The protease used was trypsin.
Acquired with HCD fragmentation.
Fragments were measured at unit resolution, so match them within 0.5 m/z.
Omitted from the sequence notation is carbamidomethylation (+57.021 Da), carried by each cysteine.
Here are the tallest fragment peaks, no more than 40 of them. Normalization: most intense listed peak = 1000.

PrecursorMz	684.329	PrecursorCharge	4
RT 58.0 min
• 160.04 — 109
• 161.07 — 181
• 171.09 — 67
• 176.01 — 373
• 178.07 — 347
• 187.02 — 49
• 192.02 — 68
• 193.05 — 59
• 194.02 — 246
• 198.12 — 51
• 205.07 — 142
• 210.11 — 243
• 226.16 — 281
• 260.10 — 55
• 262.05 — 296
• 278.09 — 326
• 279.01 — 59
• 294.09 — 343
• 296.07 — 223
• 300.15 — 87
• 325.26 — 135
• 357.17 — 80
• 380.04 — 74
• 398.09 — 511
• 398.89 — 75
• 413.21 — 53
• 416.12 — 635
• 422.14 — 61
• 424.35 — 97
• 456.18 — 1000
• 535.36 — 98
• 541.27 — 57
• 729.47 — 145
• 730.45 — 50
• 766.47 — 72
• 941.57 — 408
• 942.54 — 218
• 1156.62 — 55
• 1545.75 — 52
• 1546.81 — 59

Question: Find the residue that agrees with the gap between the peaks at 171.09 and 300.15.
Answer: The peaks are 129.06 apart, matching glutamate (E) with residue mass 129.04.

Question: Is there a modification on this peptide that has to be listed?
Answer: No, none.

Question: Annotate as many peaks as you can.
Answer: [(262.05, "y2+ +SR"), (422.14, "y3+ +C"), (535.36, "y4+ +L"), (729.47, "y6+ +GH"), (941.57, "y8+ +PD"), (1156.62, "y10+ +SQ"), (1545.75, "y13+ +MEE"), (171.09, "b2+ +VA"), (300.15, "b3+ +E"), (413.21, "b4+ +L"), (541.27, "b5+ +Q"), (766.47, "b7+ +PQ"), (730.45, "y6+ isotope"), (942.54, "y8+ isotope"), (1546.81, "y13+ isotope")]

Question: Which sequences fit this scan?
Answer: VAELQPQVVPQMEESQPDGHLCSR [0.99]

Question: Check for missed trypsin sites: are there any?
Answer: Zero missed sites.

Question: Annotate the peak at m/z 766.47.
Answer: m/z 766.47, ion b7+, the first 7 residues (VAELQPQ), charge 1+.

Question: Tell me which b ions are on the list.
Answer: b2, b3, b4, b5 and b7.

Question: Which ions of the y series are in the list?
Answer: y2, y3, y4, y6, y8, y10 and y13.